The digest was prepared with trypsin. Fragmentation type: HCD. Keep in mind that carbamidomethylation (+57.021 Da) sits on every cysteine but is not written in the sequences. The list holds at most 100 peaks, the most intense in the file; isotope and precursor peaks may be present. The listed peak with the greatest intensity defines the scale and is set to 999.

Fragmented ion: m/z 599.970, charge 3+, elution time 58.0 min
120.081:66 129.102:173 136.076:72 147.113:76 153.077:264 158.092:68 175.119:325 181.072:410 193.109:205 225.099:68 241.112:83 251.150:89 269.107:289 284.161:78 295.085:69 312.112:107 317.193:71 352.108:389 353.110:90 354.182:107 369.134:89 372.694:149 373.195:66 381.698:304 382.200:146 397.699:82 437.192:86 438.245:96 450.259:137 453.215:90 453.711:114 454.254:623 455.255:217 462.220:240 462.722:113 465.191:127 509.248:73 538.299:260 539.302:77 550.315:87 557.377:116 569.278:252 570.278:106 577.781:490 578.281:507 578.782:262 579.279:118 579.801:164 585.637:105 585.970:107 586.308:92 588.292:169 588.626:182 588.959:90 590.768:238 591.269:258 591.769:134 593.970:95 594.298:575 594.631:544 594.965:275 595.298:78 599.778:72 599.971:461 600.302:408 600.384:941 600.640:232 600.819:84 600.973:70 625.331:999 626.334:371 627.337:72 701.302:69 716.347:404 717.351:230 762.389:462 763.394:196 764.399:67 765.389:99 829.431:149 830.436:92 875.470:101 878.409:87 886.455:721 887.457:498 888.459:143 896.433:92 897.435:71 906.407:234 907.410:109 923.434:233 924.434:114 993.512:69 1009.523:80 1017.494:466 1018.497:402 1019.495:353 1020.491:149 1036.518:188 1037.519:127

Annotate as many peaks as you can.
136.076 [Y immonium], 158.092 [y1-NH3], 175.119 [y1], 225.099 [int. HS], 251.150 [int. IH], 354.182 [b5 2+], 372.694 [y6-H2O 2+], 373.195 [y6-H2O 2+ iso1], 381.698 [y6 2+], 382.200 [y6 2+ iso1], 397.699 [b6 2+], 438.245 [y7 2+], 450.259 [b3], 453.215 [b7-H2O 2+], 453.711 [b7-NH3 2+], 462.220 [b7 2+], 462.722 [b7 2+ iso1], 538.299 [y4], 539.302 [y4 iso1], 593.970 [p-H2O 3+], 594.298 [p-NH3 3+], 594.631 [p-NH3 3+ iso1], 594.965 [p-NH3 3+ iso2], 595.298 [p-NH3 3+ iso3], 599.971 [p 3+], 600.302 [p 3+ iso1], 600.640 [p 3+ iso2], 600.973 [p 3+ iso3], 625.331 [y5], 626.334 [y5 iso1], 627.337 [y5 iso2], 762.389 [y6], 763.394 [y6 iso1], 764.399 [y6 iso2], 875.470 [y7], 906.407 [b7-NH3], 907.410 [b7-NH3 iso1], 923.434 [b7], 924.434 [b7 iso1], 1036.518 [b8], 1037.519 [b8 iso1]

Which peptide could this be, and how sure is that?
1) [+43.0058]-RIHQESELHSYLSR	0.99

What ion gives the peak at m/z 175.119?
m/z 175.119 is labelled y1, which refers to the last residue (R), charge 1+.